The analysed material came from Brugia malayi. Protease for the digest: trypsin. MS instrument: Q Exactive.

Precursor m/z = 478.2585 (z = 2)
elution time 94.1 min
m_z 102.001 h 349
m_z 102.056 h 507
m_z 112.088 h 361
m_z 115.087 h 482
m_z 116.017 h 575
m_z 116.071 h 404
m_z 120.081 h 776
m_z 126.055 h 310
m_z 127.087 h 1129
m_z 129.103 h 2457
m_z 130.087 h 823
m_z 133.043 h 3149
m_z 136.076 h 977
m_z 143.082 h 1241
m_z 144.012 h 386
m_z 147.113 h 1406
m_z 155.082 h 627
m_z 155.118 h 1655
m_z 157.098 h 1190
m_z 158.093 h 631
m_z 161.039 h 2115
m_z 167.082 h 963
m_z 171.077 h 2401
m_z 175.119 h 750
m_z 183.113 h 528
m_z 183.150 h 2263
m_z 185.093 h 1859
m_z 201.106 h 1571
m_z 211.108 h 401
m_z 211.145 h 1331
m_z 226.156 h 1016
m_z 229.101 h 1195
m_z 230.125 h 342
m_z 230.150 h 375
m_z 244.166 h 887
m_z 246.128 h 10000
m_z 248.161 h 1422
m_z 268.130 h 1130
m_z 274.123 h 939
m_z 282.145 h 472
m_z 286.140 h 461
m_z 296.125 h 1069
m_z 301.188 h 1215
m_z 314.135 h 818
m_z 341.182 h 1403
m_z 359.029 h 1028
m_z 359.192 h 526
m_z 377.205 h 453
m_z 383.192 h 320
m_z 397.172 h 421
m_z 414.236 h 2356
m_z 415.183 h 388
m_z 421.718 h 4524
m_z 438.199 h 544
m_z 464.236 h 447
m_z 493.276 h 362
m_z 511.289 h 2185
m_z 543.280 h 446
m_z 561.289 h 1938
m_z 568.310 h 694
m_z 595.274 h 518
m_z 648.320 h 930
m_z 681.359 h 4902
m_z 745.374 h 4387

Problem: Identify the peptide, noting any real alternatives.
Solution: LPPSPSETK
ID confidence: 99%

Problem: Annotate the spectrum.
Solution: 421.718 -> y(8)²⁺; 745.374 -> y(7); 129.103 -> y(1)-H2O; 183.150 -> a(2); 561.289 -> y(5); 248.161 -> y(2); 147.113 -> y(1); 211.145 -> b(2); 296.125 -> internal PSE-H2O; 648.320 -> y(6); 130.087 -> y(1)-NH3; 314.135 -> internal PSE; 359.192 -> y(3)-H2O; 595.274 -> internal PPSPSE; 102.056 -> E immonium; 282.145 -> internal PPS; 377.205 -> y(3); 464.236 -> y(4); 543.280 -> y(5)-H2O; 415.183 -> internal PSET; 230.150 -> y(2)-H2O